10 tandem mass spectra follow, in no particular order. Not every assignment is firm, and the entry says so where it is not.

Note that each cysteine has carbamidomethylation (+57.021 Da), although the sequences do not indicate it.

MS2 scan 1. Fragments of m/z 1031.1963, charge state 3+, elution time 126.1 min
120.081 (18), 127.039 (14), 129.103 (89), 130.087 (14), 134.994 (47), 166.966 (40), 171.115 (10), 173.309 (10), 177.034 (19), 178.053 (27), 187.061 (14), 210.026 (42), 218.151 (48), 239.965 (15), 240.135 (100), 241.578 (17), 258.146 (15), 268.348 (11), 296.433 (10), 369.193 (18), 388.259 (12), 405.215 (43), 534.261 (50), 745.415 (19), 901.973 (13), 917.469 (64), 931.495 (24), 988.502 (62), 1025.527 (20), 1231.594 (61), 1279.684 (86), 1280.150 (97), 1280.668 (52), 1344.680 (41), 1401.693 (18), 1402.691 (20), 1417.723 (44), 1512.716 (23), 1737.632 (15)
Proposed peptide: EKFEPTVFRDTLVQGLNEAGDDLEAVAK 90%
Annotation:
120.081 18 immonium F
127.039 14 unassigned
129.103 89 y1-H2O
130.087 14 y1-NH3
134.994 47 unassigned
166.966 40 unassigned
171.115 10 int. GL
173.309 10 unassigned
177.034 19 unassigned
178.053 27 unassigned
187.061 14 unassigned
210.026 42 unassigned
218.151 48 y2
239.965 15 unassigned
240.135 100 b2-H2O
241.578 17 unassigned
258.146 15 b2
268.348 11 unassigned
296.433 10 unassigned
369.193 18 unassigned
388.259 12 y4
405.215 43 b3
534.261 50 b4
745.415 19 y7
901.973 13 unassigned
917.469 64 y9
931.495 24 unassigned
988.502 62 y10
1025.527 20 parent-NH3^3
1231.594 61 y12
1279.684 86 y24^2
1280.150 97 unassigned
1280.668 52 unassigned
1344.680 41 y13
1401.693 18 y14
1402.691 20 y14+i
1417.723 44 y26^2
1512.716 23 y15-NH3
1737.632 15 unassigned

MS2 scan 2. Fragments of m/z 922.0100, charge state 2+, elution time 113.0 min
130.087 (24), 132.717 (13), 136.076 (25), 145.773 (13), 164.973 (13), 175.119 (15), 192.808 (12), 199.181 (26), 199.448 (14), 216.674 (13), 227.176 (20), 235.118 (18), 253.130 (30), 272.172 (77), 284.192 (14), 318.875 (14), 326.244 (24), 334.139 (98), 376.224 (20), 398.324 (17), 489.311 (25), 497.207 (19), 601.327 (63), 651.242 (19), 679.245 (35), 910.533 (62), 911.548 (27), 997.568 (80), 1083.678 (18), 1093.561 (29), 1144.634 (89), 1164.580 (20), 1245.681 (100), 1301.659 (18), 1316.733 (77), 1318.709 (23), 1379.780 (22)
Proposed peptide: LLGNQATFSPIVTVEPR at M+1 90%
Annotation:
130.087 24 unassigned
132.717 13 unassigned
136.076 25 unassigned
145.773 13 unassigned
164.973 13 unassigned
175.119 15 y1
192.808 12 unassigned
199.181 26 a2
199.448 14 unassigned
216.674 13 unassigned
227.176 20 b2
235.118 18 unassigned
253.130 30 unassigned
272.172 77 y2
284.192 14 b3
318.875 14 unassigned
326.244 24 unassigned
334.139 98 unassigned
376.224 20 unassigned
398.324 17 unassigned
489.311 25 unassigned
497.207 19 unassigned
601.327 63 y5
651.242 19 unassigned
679.245 35 unassigned
910.533 62 y8
911.548 27 unassigned
997.568 80 y9
1083.678 18 unassigned
1093.561 29 unassigned
1144.634 89 y10
1164.580 20 unassigned
1245.681 100 y11
1301.659 18 unassigned
1316.733 77 y12
1318.709 23 unassigned
1379.780 22 unassigned

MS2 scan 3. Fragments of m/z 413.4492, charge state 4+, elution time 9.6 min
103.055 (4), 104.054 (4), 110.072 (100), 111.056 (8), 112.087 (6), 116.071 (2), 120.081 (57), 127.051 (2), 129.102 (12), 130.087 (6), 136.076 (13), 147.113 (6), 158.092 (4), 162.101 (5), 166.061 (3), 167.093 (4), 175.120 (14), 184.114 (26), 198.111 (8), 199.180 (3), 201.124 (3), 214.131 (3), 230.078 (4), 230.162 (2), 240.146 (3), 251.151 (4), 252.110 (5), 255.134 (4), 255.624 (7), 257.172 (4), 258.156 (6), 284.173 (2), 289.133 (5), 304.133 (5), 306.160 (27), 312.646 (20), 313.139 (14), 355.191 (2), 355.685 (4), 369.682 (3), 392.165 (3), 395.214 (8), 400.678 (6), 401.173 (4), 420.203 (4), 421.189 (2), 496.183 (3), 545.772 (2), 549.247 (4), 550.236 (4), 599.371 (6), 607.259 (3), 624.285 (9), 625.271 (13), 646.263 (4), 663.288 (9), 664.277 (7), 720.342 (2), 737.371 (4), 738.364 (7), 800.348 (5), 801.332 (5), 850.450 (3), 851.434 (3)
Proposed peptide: RTHN[+0.9840]DIIHNENMR 90%; alternatively RTHNDIIHN[+0.9840]ENMR 5%
Annotation, taking the likeliest candidate:
103.055 4 unassigned
104.054 4 immonium M
110.072 100 immonium H
111.056 8 unassigned
112.087 6 immonium R-NH3
116.071 2 unassigned
120.081 57 unassigned
127.051 2 unassigned
129.102 12 unassigned
130.087 6 unassigned
136.076 13 unassigned
147.113 6 unassigned
158.092 4 y1-NH3
162.101 5 unassigned
166.061 3 unassigned
167.093 4 unassigned
175.120 14 y1
184.114 26 unassigned
198.111 8 b3^2
199.180 3 unassigned
201.124 3 unassigned
214.131 3 unassigned
230.078 4 unassigned
230.162 2 a2
240.146 3 b2-H2O
251.151 4 int. IH
252.110 5 int. HN
255.134 4 unassigned
255.624 7 b4^2
257.172 4 unassigned
258.156 6 b2
284.173 2 unassigned
289.133 5 y2-NH3
304.133 5 b5-H2O^2
306.160 27 y2
312.646 20 unassigned
313.139 14 b5^2
355.191 2 unassigned
355.685 4 unassigned
369.682 3 b6^2
392.165 3 y6-NH3^2
395.214 8 b3
400.678 6 y6^2
401.173 4 unassigned
420.203 4 y3
421.189 2 unassigned
496.183 3 unassigned
545.772 2 unassigned
549.247 4 y4
550.236 4 unassigned
599.371 6 unassigned
607.259 3 b5-H2O
624.285 9 unassigned
625.271 13 b5
646.263 4 y5-NH3
663.288 9 y5
664.277 7 unassigned
720.342 2 b6-H2O
737.371 4 unassigned
738.364 7 b6
800.348 5 y6
801.332 5 unassigned
850.450 3 unassigned
851.434 3 b7

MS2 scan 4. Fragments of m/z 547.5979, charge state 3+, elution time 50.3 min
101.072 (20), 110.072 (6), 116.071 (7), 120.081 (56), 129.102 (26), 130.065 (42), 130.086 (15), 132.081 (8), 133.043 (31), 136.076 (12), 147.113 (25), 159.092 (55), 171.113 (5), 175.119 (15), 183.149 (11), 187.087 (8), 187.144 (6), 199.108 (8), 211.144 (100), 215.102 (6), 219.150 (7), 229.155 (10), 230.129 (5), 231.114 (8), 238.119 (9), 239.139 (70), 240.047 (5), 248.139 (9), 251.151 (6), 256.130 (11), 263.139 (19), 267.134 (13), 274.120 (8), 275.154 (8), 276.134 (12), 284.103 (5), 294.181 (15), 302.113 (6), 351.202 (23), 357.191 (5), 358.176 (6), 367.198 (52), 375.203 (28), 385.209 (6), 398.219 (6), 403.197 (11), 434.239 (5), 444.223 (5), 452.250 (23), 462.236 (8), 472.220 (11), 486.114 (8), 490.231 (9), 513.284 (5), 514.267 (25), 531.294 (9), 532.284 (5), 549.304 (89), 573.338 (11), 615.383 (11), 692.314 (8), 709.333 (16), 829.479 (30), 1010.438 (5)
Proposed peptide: [+42.0106]-TIQFVDWCPTGFK 99%
Annotation:
101.072 20 immonium Q
110.072 6 unassigned
116.071 7 a1
120.081 56 immonium F
129.102 26 y1-H2O
130.065 42 unassigned
130.086 15 y1-NH3
132.081 8 unassigned
133.043 31 immonium C(cam)
136.076 12 unassigned
147.113 25 y1
159.092 55 immonium W
171.113 5 int. PT-CO
175.119 15 unassigned
183.149 11 unassigned
187.087 8 unassigned
187.144 6 unassigned
199.108 8 int. PT
211.144 100 unassigned
215.102 6 int. VD
219.150 7 unassigned
229.155 10 a2
230.129 5 unassigned
231.114 8 unassigned
238.119 9 int. PTG-H2O
239.139 70 b2-H2O
240.047 5 unassigned
248.139 9 int. QF-CO
251.151 6 unassigned
256.130 11 int. PTG
263.139 19 unassigned
267.134 13 unassigned
274.120 8 int. DW-CO
275.154 8 y5^2
276.134 12 int. QF
284.103 5 unassigned
294.181 15 y2
302.113 6 int. DW
351.202 23 y3
357.191 5 unassigned
358.176 6 unassigned
367.198 52 b3-H2O
375.203 28 int. QFV
385.209 6 b3
398.219 6 unassigned
403.197 11 int. PTGF
434.239 5 y4-H2O
444.223 5 unassigned
452.250 23 y4
462.236 8 unassigned
472.220 11 unassigned
486.114 8 unassigned
490.231 9 int. QFVD
513.284 5 unassigned
514.267 25 b4-H2O
531.294 9 y5-H2O
532.284 5 unassigned
549.304 89 y5
573.338 11 unassigned
615.383 11 unassigned
692.314 8 y6-NH3
709.333 16 y6
829.479 30 unassigned
1010.438 5 y8

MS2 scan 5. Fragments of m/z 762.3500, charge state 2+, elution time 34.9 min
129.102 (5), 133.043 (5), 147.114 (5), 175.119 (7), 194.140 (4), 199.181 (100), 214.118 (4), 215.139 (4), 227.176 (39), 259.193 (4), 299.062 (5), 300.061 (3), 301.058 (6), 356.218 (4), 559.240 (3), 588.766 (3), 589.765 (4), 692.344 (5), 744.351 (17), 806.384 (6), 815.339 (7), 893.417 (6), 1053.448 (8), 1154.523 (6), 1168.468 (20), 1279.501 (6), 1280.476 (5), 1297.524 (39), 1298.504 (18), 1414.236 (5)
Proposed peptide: IIEDCSNSEDTIK 30%; alternatively other 70%
Annotation:
129.102 5 y1-H2O
133.043 5 immonium C(cam)
147.114 5 y1
175.119 7 unassigned
194.140 4 unassigned
199.181 100 a2
214.118 4 unassigned
215.139 4 int. TI
227.176 39 b2
259.193 4 unassigned
299.062 5 unassigned
300.061 3 unassigned
301.058 6 unassigned
356.218 4 b3
559.240 3 unassigned
588.766 3 unassigned
589.765 4 unassigned
692.344 5 y6
744.351 17 unassigned
806.384 6 y7
815.339 7 b7-NH3
893.417 6 y8
1053.448 8 y9
1154.523 6 unassigned
1168.468 20 y10
1279.501 6 y11-H2O
1280.476 5 y11-NH3
1297.524 39 y11
1298.504 18 unassigned
1414.236 5 unassigned

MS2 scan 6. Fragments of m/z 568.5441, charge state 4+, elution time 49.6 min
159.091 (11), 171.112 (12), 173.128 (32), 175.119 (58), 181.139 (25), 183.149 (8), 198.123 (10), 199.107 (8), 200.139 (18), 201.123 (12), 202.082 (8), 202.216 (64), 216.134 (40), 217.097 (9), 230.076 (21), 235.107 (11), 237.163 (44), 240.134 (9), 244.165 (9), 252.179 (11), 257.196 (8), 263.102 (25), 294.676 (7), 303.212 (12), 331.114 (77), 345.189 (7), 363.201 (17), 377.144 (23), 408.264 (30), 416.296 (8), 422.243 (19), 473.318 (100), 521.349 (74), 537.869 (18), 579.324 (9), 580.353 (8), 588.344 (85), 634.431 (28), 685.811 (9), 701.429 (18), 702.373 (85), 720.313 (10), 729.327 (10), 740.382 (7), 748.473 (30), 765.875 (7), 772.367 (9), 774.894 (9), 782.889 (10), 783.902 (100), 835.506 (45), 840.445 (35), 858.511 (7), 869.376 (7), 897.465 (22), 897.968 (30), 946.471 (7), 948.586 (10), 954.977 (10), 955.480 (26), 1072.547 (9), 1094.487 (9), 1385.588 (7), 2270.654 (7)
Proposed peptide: SKFDNLYGCRESLIDGIKR 99%
Annotation:
159.091 11 unassigned
171.112 12 int. GI
173.128 32 int. SL-CO
175.119 58 y1
181.139 25 unassigned
183.149 8 unassigned
198.123 10 b2-H2O
199.107 8 b2-NH3
200.139 18 y3-NH3^2
201.123 12 int. SL
202.082 8 int. DN-CO
202.216 64 unassigned
216.134 40 b2
217.097 9 unassigned
230.076 21 int. DN
235.107 11 int. FD-CO
237.163 44 y4^2
240.134 9 unassigned
244.165 9 unassigned
252.179 11 unassigned
257.196 8 unassigned
263.102 25 int. FD
294.676 7 y5^2
303.212 12 y2
331.114 77 unassigned
345.189 7 b3-H2O
363.201 17 b3
377.144 23 int. FDN
408.264 30 unassigned
416.296 8 y3
422.243 19 unassigned
473.318 100 y4
521.349 74 unassigned
537.869 18 unassigned
579.324 9 unassigned
580.353 8 unassigned
588.344 85 y5
634.431 28 unassigned
685.811 9 b11^2
701.429 18 y6
702.373 85 y12^2
720.313 10 b12-H2O^2
729.327 10 b12^2
740.382 7 unassigned
748.473 30 unassigned
765.875 7 unassigned
772.367 9 unassigned
774.894 9 y13-H2O^2
782.889 10 unassigned
783.902 100 y13^2
835.506 45 unassigned
840.445 35 y14^2
858.511 7 unassigned
869.376 7 unassigned
897.465 22 y15^2
897.968 30 y15^2+i
946.471 7 y16-NH3^2
948.586 10 unassigned
954.977 10 y16^2
955.480 26 unassigned
1072.547 9 unassigned
1094.487 9 unassigned
1385.588 7 unassigned
2270.654 7 unassigned

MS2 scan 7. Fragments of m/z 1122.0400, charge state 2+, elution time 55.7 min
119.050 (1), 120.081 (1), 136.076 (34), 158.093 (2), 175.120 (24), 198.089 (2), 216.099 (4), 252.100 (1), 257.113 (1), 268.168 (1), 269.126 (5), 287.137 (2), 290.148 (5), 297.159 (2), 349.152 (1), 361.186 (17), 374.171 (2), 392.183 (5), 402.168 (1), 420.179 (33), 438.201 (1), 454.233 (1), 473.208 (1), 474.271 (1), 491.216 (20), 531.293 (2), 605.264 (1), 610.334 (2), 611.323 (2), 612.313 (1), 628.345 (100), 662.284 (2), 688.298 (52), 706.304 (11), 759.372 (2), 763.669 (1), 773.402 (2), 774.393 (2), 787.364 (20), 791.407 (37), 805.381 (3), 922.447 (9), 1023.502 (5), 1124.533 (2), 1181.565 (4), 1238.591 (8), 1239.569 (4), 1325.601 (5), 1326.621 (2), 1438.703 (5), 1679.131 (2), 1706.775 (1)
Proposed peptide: [+42.0106]-DLYANTVLSGGSTMYPGIADR 90%
Annotation:
119.050 1 unassigned
120.081 1 unassigned
136.076 34 immonium Y
158.093 2 y1-NH3
175.120 24 y1
198.089 2 int. NT-H2O
216.099 4 int. NT
252.100 1 unassigned
257.113 1 unassigned
268.168 1 int. PGI
269.126 5 int. ANT-H2O
287.137 2 int. ANT
290.148 5 y2
297.159 2 unassigned
349.152 1 int. YAN
361.186 17 y3
374.171 2 unassigned
392.183 5 unassigned
402.168 1 unassigned
420.179 33 unassigned
438.201 1 unassigned
454.233 1 int. PGIAD
473.208 1 unassigned
474.271 1 y4
491.216 20 unassigned
531.293 2 y5
605.264 1 unassigned
610.334 2 y6-H2O
611.323 2 y6-NH3
612.313 1 unassigned
628.345 100 y6
662.284 2 unassigned
688.298 52 unassigned
706.304 11 unassigned
759.372 2 unassigned
763.669 1 unassigned
773.402 2 y7-H2O
774.393 2 unassigned
787.364 20 unassigned
791.407 37 y7
805.381 3 unassigned
922.447 9 y8
1023.502 5 y9
1124.533 2 unassigned
1181.565 4 unassigned
1238.591 8 unassigned
1239.569 4 unassigned
1325.601 5 unassigned
1326.621 2 unassigned
1438.703 5 unassigned
1679.131 2 unassigned
1706.775 1 unassigned

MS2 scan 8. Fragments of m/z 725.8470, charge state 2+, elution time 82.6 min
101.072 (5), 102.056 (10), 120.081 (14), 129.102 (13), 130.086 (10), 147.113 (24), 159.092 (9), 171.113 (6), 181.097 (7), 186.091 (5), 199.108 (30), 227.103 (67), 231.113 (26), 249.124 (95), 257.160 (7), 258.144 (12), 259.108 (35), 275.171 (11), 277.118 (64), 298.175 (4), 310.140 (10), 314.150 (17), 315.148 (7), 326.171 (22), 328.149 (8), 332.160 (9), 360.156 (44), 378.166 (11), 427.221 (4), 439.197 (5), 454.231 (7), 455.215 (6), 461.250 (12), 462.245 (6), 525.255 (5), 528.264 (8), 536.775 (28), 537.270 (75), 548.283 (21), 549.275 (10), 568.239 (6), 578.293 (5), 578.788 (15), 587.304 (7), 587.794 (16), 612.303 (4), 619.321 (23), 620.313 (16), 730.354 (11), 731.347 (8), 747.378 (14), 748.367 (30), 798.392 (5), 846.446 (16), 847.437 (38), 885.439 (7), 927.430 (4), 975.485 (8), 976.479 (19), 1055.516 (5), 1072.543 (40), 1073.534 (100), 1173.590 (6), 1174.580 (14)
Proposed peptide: EFTPEVQ[+0.9840]ASWQK 99%
Annotation:
101.072 5 immonium Q
102.056 10 a1
120.081 14 immonium F
129.102 13 y1-H2O
130.086 10 y1-NH3
147.113 24 y1
159.092 9 immonium W
171.113 6 int. TP-CO
181.097 7 int. TP-H2O
186.091 5 unassigned
199.108 30 int. TP
227.103 67 int. PE
231.113 26 unassigned
249.124 95 a2
257.160 7 y2-H2O
258.144 12 y2-NH3
259.108 35 b2-H2O
275.171 11 y2
277.118 64 b2
298.175 4 unassigned
310.140 10 int. TPE-H2O
314.150 17 unassigned
315.148 7 int. WQ
326.171 22 int. PEV
328.149 8 int. TPE
332.160 9 unassigned
360.156 44 b3-H2O
378.166 11 b3
427.221 4 int. TPEV
439.197 5 unassigned
454.231 7 unassigned
455.215 6 int. PEVQ[+0.9840]
461.250 12 y3
462.245 6 unassigned
525.255 5 unassigned
528.264 8 y9-H2O^2
536.775 28 unassigned
537.270 75 y9^2
548.283 21 y4
549.275 10 unassigned
568.239 6 unassigned
578.293 5 unassigned
578.788 15 y10-H2O^2
587.304 7 unassigned
587.794 16 y10^2
612.303 4 unassigned
619.321 23 y5
620.313 16 unassigned
730.354 11 y6-H2O
731.347 8 y6-NH3
747.378 14 unassigned
748.367 30 y6
798.392 5 unassigned
846.446 16 unassigned
847.437 38 y7
885.439 7 unassigned
927.430 4 unassigned
975.485 8 unassigned
976.479 19 y8
1055.516 5 y9-H2O
1072.543 40 unassigned
1073.534 100 y9
1173.590 6 unassigned
1174.580 14 y10

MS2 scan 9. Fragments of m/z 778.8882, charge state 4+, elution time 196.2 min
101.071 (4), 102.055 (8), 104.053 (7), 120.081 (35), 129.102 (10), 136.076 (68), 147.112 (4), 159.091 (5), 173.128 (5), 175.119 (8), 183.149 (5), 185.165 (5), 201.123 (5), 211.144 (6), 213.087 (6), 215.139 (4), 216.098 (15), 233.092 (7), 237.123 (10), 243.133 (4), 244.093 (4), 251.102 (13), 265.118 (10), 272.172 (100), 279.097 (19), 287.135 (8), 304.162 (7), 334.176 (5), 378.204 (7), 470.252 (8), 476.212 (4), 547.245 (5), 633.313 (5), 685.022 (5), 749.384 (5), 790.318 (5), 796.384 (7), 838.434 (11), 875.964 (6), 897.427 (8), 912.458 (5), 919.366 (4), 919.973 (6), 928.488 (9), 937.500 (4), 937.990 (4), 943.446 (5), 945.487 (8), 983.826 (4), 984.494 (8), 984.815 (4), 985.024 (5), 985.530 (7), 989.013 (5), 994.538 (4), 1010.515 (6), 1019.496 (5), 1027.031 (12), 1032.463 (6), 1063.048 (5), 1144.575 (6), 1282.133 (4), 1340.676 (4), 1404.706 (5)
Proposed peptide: YDTDFYILDKYPLAVRPFYTM[+15.9949]PDPR 90%
Annotation:
101.071 4 unassigned
102.055 8 unassigned
104.053 7 immonium M
120.081 35 immonium F
129.102 10 unassigned
136.076 68 immonium Y
147.112 4 unassigned
159.091 5 unassigned
173.128 5 unassigned
175.119 8 y1
183.149 5 int. PL-CO
185.165 5 unassigned
201.123 5 unassigned
211.144 6 int. PL
213.087 6 int. PD
215.139 4 unassigned
216.098 15 unassigned
233.092 7 unassigned
237.123 10 int. YT-CO
243.133 4 unassigned
244.093 4 unassigned
251.102 13 a2
265.118 10 int. YT
272.172 100 y2
279.097 19 b2
287.135 8 unassigned
304.162 7 unassigned
334.176 5 unassigned
378.204 7 unassigned
470.252 8 unassigned
476.212 4 unassigned
547.245 5 unassigned
633.313 5 unassigned
685.022 5 unassigned
749.384 5 unassigned
790.318 5 unassigned
796.384 7 unassigned
838.434 11 y14^2
875.964 6 unassigned
897.427 8 unassigned
912.458 5 unassigned
919.366 4 unassigned
919.973 6 y15^2
928.488 9 unassigned
937.500 4 unassigned
937.990 4 unassigned
943.446 5 unassigned
945.487 8 y23^3
983.826 4 y24^3
984.494 8 unassigned
984.815 4 unassigned
985.024 5 unassigned
985.530 7 unassigned
989.013 5 unassigned
994.538 4 unassigned
1010.515 6 unassigned
1019.496 5 unassigned
1027.031 12 b17-H2O^2
1032.463 6 unassigned
1063.048 5 unassigned
1144.575 6 unassigned
1282.133 4 unassigned
1340.676 4 unassigned
1404.706 5 unassigned

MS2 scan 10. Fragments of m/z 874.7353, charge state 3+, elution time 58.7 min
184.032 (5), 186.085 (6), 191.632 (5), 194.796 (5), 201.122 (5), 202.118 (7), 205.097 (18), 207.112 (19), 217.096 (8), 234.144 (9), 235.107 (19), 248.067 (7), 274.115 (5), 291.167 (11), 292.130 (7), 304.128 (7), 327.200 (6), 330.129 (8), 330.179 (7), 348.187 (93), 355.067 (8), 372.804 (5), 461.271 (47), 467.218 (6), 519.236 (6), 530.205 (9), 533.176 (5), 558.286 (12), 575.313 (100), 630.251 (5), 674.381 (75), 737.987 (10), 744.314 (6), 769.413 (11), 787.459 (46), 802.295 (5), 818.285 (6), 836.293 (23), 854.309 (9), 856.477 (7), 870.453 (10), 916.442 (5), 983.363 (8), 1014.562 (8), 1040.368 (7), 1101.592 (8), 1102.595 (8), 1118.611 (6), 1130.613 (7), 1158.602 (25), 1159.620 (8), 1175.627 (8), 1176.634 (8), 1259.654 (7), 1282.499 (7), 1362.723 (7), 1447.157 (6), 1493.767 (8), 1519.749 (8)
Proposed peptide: FSSCGGGGGSFGAGGGFGSR[+0.9840]SLVNLGGSK 90%
Annotation:
184.032 5 unassigned
186.085 6 int. GAG
191.632 5 unassigned
194.796 5 unassigned
201.122 5 int. SL
202.118 7 unassigned
205.097 18 int. FG
207.112 19 a2
217.096 8 b2-H2O
234.144 9 y2
235.107 19 b2
248.067 7 int. SC
274.115 5 int. GSF-H2O
291.167 11 y3
292.130 7 int. GSF
304.128 7 b3-H2O
327.200 6 int. LVN
330.129 8 unassigned
330.179 7 y4-H2O
348.187 93 y4
355.067 8 unassigned
372.804 5 unassigned
461.271 47 y5
467.218 6 unassigned
519.236 6 unassigned
530.205 9 unassigned
533.176 5 unassigned
558.286 12 y6-NH3
575.313 100 y6
630.251 5 unassigned
674.381 75 y7
737.987 10 unassigned
744.314 6 unassigned
769.413 11 unassigned
787.459 46 y8
802.295 5 unassigned
818.285 6 unassigned
836.293 23 b10-H2O
854.309 9 b10
856.477 7 y9-H2O
870.453 10 unassigned
916.442 5 unassigned
983.363 8 b11-H2O
1014.562 8 y10-NH3
1040.368 7 unassigned
1101.592 8 y11-NH3
1102.595 8 y11-NH3+i
1118.611 6 y11
1130.613 7 unassigned
1158.602 25 y12-NH3
1159.620 8 unassigned
1175.627 8 y12
1176.634 8 y12+i
1259.654 7 unassigned
1282.499 7 b16-H2O
1362.723 7 unassigned
1447.157 6 unassigned
1493.767 8 y16
1519.749 8 unassigned

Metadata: Taxon: Homo sapiens. The proteins had been digested by trypsin. Fragmentation was carried out by HCD.